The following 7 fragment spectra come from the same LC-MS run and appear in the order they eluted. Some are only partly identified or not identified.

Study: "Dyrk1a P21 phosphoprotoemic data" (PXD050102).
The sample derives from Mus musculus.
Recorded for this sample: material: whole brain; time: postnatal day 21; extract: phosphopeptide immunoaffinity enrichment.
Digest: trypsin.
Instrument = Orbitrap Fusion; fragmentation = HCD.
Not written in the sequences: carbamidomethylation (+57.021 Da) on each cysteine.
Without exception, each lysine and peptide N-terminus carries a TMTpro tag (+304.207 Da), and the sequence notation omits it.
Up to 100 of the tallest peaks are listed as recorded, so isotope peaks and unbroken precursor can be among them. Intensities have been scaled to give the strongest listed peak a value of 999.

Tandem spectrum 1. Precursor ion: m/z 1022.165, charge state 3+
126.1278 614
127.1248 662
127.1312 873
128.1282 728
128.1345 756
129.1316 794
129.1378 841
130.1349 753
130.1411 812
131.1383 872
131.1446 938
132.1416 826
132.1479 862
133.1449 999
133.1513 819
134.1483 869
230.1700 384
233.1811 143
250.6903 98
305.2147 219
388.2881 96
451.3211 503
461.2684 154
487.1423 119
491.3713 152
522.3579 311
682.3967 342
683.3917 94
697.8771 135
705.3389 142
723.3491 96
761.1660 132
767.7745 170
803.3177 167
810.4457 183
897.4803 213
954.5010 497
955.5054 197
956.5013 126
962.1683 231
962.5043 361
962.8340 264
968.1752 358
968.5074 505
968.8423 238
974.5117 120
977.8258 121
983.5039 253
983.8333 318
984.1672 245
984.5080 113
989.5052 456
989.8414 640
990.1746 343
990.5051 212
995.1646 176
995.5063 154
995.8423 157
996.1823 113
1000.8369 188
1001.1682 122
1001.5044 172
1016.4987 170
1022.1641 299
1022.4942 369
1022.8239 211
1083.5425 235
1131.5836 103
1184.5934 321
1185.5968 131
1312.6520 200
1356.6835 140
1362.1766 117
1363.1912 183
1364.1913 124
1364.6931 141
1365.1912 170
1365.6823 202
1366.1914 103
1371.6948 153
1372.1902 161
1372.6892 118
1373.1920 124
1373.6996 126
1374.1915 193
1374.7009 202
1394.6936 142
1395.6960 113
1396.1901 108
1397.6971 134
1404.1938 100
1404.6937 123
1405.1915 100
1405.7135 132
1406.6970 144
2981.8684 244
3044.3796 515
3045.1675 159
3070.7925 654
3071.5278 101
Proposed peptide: SS[Phospho]EDKQEM[Oxidation]LQTEGSQCAK
P(correct): 0.95
Alternatives: S[Phospho]SEDKQEM[Oxidation]LQTEGSQCAK [0.05]
Too few site-determining ions to place the modification firmly.
PTMs: phosphorylation on S2 and oxidation on M8
Precursor neutral mass: 3063.473 Da
Fragment assignments for the first candidate: 133.1449 = reporter ion, 131.1446 = reporter ion, 127.1312 = reporter ion, 131.1383 = reporter ion, 134.1483 = reporter ion, 132.1479 = reporter ion, 129.1378 = reporter ion, 132.1416 = reporter ion, 133.1513 = reporter ion, 130.1411 = reporter ion, 129.1316 = reporter ion, 128.1345 = reporter ion, 130.1349 = reporter ion, 128.1282 = reporter ion, 127.1248 = reporter ion, 989.8414 = precursor-H3PO4^3 13C, 126.1278 = reporter ion, 451.3211 = y1, 954.5010 = y6, 989.5052 = precursor-H3PO4^3, 1022.4942 = precursor^3 13C, 990.1746 = precursor-H3PO4^3 13C2, 1184.5934 = y8, 522.3579 = y2, 1022.1641 = precursor^3, 1083.5425 = y7, 305.2147 = intact tag, 897.4803 = y5, 990.5051 = precursor-H3PO4^3 13C3, 1022.8239 = precursor^3 13C2, 1312.6520 = y9, 955.5054 = y6 13C, 1000.8369 = precursor-CH4SO^3, 810.4457 = y4, 1001.5044 = precursor-CH4SO^3 13C2, 1016.4987 = precursor-NH3^3, 803.3177 = b4, 461.2684 = b2-H3PO4, 705.3389 = b4-H3PO4, 697.8771 = b7-H3PO4^2, 1185.5968 = y8 13C, 956.5013 = y6 13C2, 1001.1682 = precursor-CH4SO^3 13C, 1131.5836 = y14^2

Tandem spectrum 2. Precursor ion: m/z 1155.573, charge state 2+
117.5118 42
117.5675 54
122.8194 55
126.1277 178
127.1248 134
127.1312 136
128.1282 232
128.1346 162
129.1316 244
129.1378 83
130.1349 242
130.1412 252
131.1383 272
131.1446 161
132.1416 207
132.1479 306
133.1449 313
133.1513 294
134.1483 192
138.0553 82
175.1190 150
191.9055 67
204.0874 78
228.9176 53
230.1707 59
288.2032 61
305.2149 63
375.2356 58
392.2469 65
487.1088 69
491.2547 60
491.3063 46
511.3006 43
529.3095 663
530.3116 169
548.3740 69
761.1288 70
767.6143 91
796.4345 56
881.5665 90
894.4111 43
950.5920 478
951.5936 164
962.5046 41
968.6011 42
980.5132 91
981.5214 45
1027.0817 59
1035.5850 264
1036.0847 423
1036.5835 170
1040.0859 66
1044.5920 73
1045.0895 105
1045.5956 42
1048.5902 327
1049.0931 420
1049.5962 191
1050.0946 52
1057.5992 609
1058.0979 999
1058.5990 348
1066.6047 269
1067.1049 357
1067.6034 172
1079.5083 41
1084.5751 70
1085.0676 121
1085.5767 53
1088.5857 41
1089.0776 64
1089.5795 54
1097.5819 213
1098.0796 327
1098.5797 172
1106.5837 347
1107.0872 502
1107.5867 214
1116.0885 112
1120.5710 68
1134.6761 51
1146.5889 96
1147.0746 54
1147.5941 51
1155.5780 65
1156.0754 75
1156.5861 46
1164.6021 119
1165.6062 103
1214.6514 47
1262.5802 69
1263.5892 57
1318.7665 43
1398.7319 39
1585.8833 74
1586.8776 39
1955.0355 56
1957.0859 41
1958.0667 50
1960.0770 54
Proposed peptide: SGKS[Phospho]PSPSPTS[Phospho]PGSLR
P(correct): 0.95
PTMs: phosphorylation on S4 and phosphorylation on S11
Precursor neutral mass: 2309.131 Da
Fragment assignments: 529.3095 = y5, 1107.0872 = precursor-H3PO4^2 13C, 950.5920 = b4-H3PO4, 1106.5837 = precursor-H3PO4^2, 133.1449 = reporter ion, 132.1479 = reporter ion, 133.1513 = reporter ion, 131.1383 = reporter ion, 130.1412 = reporter ion, 129.1316 = reporter ion, 130.1349 = reporter ion, 128.1282 = reporter ion, 1107.5867 = precursor-H3PO4^2 13C2, 132.1416 = reporter ion, 134.1483 = reporter ion, 126.1277 = reporter ion, 530.3116 = y5 13C, 951.5936 = b4-H3PO4 13C, 128.1346 = reporter ion, 131.1446 = reporter ion, 175.1190 = y1, 127.1312 = reporter ion, 127.1248 = reporter ion, 1164.6021 = y12-H3PO4, 1165.6062 = y12-H3PO4 13C, 980.5132 = y10-H3PO4, 881.5665 = b3, 129.1378 = reporter ion, 1156.0754 = precursor^2 13C, 1262.5802 = y12, 392.2469 = b1, 1155.5780 = precursor^2, 305.2149 = intact tag, 288.2032 = y2, 375.2356 = y3, 1263.5892 = y12 13C, 796.4345 = y8-H3PO4, 1134.6761 = b6-H3PO4, 1214.6514 = b6-H2O, 1156.5861 = precursor^2 13C2, 981.5214 = y10-H3PO4 13C, 511.3006 = y5-H2O, 894.4111 = y8, 1318.7665 = b8-H3PO4, 1398.7319 = b8-H2O

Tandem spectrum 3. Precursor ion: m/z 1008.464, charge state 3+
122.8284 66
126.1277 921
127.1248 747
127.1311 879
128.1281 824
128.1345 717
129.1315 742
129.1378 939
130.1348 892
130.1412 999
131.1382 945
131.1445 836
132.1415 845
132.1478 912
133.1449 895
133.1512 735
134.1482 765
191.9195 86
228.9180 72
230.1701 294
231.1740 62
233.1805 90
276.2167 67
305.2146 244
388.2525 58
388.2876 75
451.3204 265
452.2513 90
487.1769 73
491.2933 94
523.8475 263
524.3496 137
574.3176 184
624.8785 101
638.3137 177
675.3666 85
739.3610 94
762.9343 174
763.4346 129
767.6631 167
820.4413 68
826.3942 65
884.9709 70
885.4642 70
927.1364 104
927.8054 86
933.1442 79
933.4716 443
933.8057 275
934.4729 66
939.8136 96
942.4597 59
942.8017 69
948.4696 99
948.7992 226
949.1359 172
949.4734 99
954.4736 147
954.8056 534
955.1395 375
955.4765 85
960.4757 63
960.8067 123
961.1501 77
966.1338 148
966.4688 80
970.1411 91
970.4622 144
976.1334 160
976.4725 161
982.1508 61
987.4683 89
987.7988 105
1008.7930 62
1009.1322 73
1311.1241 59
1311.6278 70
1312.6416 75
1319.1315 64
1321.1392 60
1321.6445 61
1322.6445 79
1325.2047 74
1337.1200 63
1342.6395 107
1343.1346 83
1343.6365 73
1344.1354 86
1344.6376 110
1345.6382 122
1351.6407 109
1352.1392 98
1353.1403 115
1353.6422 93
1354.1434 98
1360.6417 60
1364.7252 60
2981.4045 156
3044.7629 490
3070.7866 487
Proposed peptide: M[Oxidation]ADTSS[Phospho]M[Oxidation]DEDFESDYKK
P(correct): 0.90
Alternatives: M[Oxidation]ADTS[Phospho]SM[Oxidation]DEDFESDYKK [0.05]
Too few site-determining ions to place the modification firmly.
PTMs: oxidation on M1, phosphorylation on S6 and oxidation on M7
Precursor neutral mass: 3022.370 Da
Fragment assignments for the first candidate: 130.1412 = reporter ion, 131.1382 = reporter ion, 129.1378 = reporter ion, 126.1277 = reporter ion, 132.1478 = reporter ion, 133.1449 = reporter ion, 130.1348 = reporter ion, 127.1311 = reporter ion, 132.1415 = reporter ion, 131.1445 = reporter ion, 128.1281 = reporter ion, 134.1482 = reporter ion, 127.1248 = reporter ion, 129.1315 = reporter ion, 133.1512 = reporter ion, 128.1345 = reporter ion, 933.4716 = y10-H2O^2, 451.3204 = y1, 523.8475 = y3^2, 305.2146 = intact tag, 574.3176 = b3-CH4SO, 638.3137 = b3, 762.9343 = y7^2, 524.3496 = y3^2 13C, 763.4346 = y7^2 13C, 624.8785 = y5^2, 739.3610 = b4, 452.2513 = b1, 675.3666 = b4-CH4SO, 820.4413 = y8^2, 826.3942 = b5

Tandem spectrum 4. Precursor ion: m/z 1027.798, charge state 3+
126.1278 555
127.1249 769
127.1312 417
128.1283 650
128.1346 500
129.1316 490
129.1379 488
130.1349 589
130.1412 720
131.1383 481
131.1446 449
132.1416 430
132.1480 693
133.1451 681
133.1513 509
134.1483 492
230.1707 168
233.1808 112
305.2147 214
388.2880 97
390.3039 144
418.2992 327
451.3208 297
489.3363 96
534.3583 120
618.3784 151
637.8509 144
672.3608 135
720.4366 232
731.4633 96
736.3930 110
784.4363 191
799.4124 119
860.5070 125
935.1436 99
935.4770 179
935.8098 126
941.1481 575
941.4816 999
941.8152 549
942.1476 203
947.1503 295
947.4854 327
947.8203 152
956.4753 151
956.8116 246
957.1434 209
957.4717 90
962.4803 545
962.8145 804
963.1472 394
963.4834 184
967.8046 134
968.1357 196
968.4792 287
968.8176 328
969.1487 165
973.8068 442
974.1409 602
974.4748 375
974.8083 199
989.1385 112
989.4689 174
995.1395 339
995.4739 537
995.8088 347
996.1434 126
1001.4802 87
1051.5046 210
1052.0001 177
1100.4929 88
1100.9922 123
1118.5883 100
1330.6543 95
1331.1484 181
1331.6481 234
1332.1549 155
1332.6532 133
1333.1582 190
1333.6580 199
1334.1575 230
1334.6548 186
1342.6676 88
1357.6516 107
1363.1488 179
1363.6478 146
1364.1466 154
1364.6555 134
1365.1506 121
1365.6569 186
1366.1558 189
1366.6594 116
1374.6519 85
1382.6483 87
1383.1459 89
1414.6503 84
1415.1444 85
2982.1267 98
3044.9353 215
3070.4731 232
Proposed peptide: IAELEEERS[Phospho]QGS[Phospho]TSNSDWM[Oxidation]K
P(correct): 0.95
PTMs: phosphorylation on S9, phosphorylation on S12 and oxidation on M19
Precursor neutral mass: 3080.372 Da
Fragment assignments: 127.1249 = reporter ion, 130.1412 = reporter ion, 132.1480 = reporter ion, 133.1451 = reporter ion, 128.1283 = reporter ion, 130.1349 = reporter ion, 126.1278 = reporter ion, 995.4739 = precursor-H3PO4^3 13C, 133.1513 = reporter ion, 128.1346 = reporter ion, 134.1483 = reporter ion, 129.1316 = reporter ion, 129.1379 = reporter ion, 131.1383 = reporter ion, 131.1446 = reporter ion, 132.1416 = reporter ion, 127.1312 = reporter ion, 995.8088 = precursor-H3PO4^3 13C2, 995.1395 = precursor-H3PO4^3, 418.2992 = b1, 451.3208 = y1, 720.4366 = y3-CH4SO, 305.2147 = intact tag, 784.4363 = y3, 618.3784 = b3, 390.3039 = a1, 637.8509 = b8^2, 672.3608 = b9-H3PO4^2, 996.1434 = precursor-H3PO4^3 13C3, 860.5070 = b5, 1100.9922 = b17-H3PO4^2 13C, 534.3583 = y2-CH4SO, 736.3930 = b10-H3PO4^2, 1118.5883 = b7, 489.3363 = b2, 731.4633 = b4, 1100.4929 = b17-H3PO4^2

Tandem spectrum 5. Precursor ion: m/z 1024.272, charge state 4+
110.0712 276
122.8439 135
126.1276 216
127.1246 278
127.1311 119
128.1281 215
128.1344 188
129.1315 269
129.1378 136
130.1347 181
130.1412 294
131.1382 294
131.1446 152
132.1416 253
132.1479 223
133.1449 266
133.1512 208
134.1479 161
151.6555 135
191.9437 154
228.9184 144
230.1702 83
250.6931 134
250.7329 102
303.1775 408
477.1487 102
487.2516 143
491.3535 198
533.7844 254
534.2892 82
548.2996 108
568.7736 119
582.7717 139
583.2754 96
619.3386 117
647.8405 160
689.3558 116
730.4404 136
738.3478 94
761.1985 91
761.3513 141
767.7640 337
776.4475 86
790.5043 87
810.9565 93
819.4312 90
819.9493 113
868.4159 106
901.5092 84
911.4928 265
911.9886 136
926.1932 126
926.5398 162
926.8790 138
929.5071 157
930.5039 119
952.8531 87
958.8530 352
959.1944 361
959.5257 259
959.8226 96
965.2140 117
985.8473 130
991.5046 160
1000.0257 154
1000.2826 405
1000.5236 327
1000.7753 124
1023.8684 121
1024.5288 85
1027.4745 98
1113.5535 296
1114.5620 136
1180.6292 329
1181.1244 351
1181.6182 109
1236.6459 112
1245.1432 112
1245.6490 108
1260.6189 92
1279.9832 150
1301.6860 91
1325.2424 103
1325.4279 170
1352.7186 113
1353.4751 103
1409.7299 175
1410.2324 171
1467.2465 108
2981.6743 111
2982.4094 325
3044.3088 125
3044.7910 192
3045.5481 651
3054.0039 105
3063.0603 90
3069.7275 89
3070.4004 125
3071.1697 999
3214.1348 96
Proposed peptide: SSS[Phospho]APNVHINTIEPVNIDEKFPEVELQDQR
P(correct): 0.45
Alternatives: SS[Phospho]SAPNVHINTIEPVNIDEKFPEVELQDQR [0.25]; S[Phospho]SSAPNVHINTIEPVNIDEKFPEVELQDQR [0.20]
Too few site-determining ions to place the modification firmly.
Precursor neutral mass: 4093.059 Da
Fragment assignments for the first candidate: 303.1775 = y2, 1181.1244 = y17^2 13C, 1180.6292 = y17^2, 1113.5535 = y9, 130.1412 = reporter ion, 131.1382 = reporter ion, 127.1246 = reporter ion, 110.0712 = imm. H, 129.1315 = reporter ion, 133.1449 = reporter ion, 911.4928 = y12^2, 533.7844 = b8-H3PO4^2, 132.1416 = reporter ion, 132.1479 = reporter ion, 126.1276 = reporter ion, 128.1281 = reporter ion, 133.1512 = reporter ion, 128.1344 = reporter ion, 130.1347 = reporter ion, 134.1479 = reporter ion, 929.5071 = b7-H3PO4, 131.1446 = reporter ion, 582.7717 = b8^2, 129.1378 = reporter ion, 911.9886 = y12^2 13C, 1114.5620 = y9 13C, 930.5039 = b7-H3PO4 13C, 127.1311 = reporter ion, 619.3386 = b4-H3PO4, 1245.1432 = y18^2, 1236.6459 = y18-NH3^2, 1181.6182 = y17^2 13C2, 1245.6490 = y18^2 13C, 548.2996 = b3-H3PO4, 1027.4745 = b7, 583.2754 = b8^2 13C, 738.3478 = b11-NH3^2, 1260.6189 = y10, 1301.6860 = y19^2, 534.2892 = b8-H3PO4^2 13C

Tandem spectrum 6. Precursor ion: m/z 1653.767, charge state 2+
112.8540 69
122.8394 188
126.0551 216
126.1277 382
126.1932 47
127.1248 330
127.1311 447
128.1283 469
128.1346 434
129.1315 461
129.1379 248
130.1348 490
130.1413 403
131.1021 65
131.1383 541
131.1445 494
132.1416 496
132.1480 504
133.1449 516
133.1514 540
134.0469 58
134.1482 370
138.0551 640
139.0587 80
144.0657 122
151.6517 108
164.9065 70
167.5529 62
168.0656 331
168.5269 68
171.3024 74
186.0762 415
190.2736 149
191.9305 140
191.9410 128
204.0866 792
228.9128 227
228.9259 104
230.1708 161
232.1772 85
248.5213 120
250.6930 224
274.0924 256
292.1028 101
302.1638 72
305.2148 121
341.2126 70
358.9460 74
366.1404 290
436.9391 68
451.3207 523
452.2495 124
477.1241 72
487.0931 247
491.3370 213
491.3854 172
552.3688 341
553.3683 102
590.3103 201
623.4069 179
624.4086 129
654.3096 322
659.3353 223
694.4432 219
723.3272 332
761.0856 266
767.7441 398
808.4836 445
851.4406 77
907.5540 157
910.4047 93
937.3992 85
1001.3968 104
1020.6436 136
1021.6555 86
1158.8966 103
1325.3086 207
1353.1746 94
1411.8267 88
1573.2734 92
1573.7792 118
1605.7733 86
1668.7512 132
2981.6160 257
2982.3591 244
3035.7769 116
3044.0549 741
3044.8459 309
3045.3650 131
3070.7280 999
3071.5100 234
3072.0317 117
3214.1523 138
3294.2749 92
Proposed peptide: M[Oxidation]SDS[Phospho]PTPCSGSSFEDTEALVNAATK
P(correct): 0.90
PTMs: oxidation on M1 and phosphorylation on S4
Precursor neutral mass: 3305.519 Da
Fragment assignments: 131.1383 = reporter ion, 133.1514 = reporter ion, 451.3207 = y1, 133.1449 = reporter ion, 132.1480 = reporter ion, 132.1416 = reporter ion, 131.1445 = reporter ion, 130.1348 = reporter ion, 128.1283 = reporter ion, 129.1315 = reporter ion, 127.1311 = reporter ion, 808.4836 = y5, 128.1346 = reporter ion, 130.1413 = reporter ion, 126.1277 = reporter ion, 134.1482 = reporter ion, 552.3688 = y2, 723.3272 = b4-H3PO4, 127.1248 = reporter ion, 654.3096 = b3, 129.1379 = reporter ion, 694.4432 = y4, 590.3103 = b3-CH4SO, 623.4069 = y3, 907.5540 = y6, 1020.6436 = y7, 624.4086 = y3 13C, 452.2495 = b1, 305.2148 = intact tag, 1001.3968 = b6-H2O, 553.3683 = y2 13C, 1021.6555 = y7 13C

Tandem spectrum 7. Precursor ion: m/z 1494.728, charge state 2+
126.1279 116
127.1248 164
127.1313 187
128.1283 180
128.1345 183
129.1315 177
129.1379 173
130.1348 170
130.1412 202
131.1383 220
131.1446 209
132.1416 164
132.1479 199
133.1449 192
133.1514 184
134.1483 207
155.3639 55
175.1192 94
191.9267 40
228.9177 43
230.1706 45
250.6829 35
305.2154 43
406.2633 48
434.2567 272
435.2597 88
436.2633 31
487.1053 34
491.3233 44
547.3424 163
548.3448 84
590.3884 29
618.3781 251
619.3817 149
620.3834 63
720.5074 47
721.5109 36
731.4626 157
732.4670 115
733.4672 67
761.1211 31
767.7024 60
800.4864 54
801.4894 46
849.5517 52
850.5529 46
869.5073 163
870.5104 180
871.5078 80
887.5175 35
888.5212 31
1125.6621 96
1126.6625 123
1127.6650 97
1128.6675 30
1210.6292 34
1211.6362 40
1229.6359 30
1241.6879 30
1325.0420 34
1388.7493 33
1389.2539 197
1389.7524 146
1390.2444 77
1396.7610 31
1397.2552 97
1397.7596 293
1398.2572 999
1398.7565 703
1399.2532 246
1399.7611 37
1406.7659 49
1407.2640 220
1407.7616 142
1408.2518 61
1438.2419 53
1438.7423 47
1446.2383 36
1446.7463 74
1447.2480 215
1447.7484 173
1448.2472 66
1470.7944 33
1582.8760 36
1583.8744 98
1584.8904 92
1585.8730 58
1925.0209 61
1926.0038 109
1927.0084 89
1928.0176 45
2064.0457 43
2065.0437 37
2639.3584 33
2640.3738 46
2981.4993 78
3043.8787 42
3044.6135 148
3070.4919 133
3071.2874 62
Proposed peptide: ELALS[Phospho]S[Phospho]PEDLTQDFEELKR
P(correct): 0.99
PTMs: phosphorylation on S5 and phosphorylation on S6
Precursor neutral mass: 2987.441 Da
Fragment assignments: 434.2567 = b1, 618.3781 = b3, 131.1383 = reporter ion, 131.1446 = reporter ion, 134.1483 = reporter ion, 130.1412 = reporter ion, 132.1479 = reporter ion, 133.1449 = reporter ion, 127.1313 = reporter ion, 133.1514 = reporter ion, 128.1345 = reporter ion, 128.1283 = reporter ion, 129.1315 = reporter ion, 129.1379 = reporter ion, 130.1348 = reporter ion, 132.1416 = reporter ion, 127.1248 = reporter ion, 547.3424 = b2, 731.4626 = b4, 619.3817 = b3 13C, 1126.6625 = y6 13C, 126.1279 = reporter ion, 732.4670 = b4 13C, 1127.6650 = y6 13C2, 1125.6621 = y6, 175.1192 = y1, 435.2597 = b1 13C, 548.3448 = b2 13C, 733.4672 = b4 13C2, 620.3834 = b3 13C2, 800.4864 = b5-H3PO4, 849.5517 = y4, 406.2633 = a1, 720.5074 = y3, 801.4894 = b5-H3PO4 13C, 850.5529 = y4 13C, 305.2154 = intact tag, 1582.8760 = y10, 721.5109 = y3 13C, 436.2633 = b1 13C2, 1128.6675 = y6 13C3, 590.3884 = a3